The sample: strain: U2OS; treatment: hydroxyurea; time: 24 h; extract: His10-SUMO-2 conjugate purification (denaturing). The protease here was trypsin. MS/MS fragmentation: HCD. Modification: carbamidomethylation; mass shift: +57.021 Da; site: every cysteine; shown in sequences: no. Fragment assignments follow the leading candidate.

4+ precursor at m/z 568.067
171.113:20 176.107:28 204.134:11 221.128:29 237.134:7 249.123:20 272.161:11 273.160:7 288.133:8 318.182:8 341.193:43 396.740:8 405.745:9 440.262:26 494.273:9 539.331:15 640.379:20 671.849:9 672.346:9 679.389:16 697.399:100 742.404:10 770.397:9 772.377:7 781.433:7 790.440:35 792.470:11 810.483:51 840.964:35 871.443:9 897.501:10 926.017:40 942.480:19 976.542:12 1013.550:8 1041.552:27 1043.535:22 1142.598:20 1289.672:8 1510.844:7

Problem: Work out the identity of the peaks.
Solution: b_2 at 171.113; y_2 at 204.134; internal FT-CO at 221.128; internal VH at 237.134; internal FT at 249.123; internal TGL at 272.161; b_3 at 318.182; y_3 at 341.193; y_8-H2O++ at 396.740; y_8++ at 405.745; y_4 at 440.262; y_5 at 539.331; y_6 at 640.379; b_13-H2O++ at 671.849; b_13-NH3++ at 672.346; y_7-H2O at 679.389; y_7 at 697.399; y_15-H2O++ at 781.433; y_15++ at 790.440; y_8-H2O at 792.470; y_8 at 810.483; y_16++ at 840.964; y_17++ at 897.501; y_18++ at 926.017; y_19++ at 976.542; y_20-NH3++ at 1041.552

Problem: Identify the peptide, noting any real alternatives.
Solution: GLFTGLTPRLCSGVLGTVVHGK (99%)

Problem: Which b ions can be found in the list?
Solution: b2 and b3.

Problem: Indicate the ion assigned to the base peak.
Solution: The identity of the m/z 697.399 peak is y_7: the last 7 residues (GTVVHGK), charge 1+.

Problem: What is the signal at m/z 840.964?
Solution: Assignment for m/z 840.964: y_16++, i.e. the last 16 residues (TPRLCSGVLGTVVHGK), charge 2+.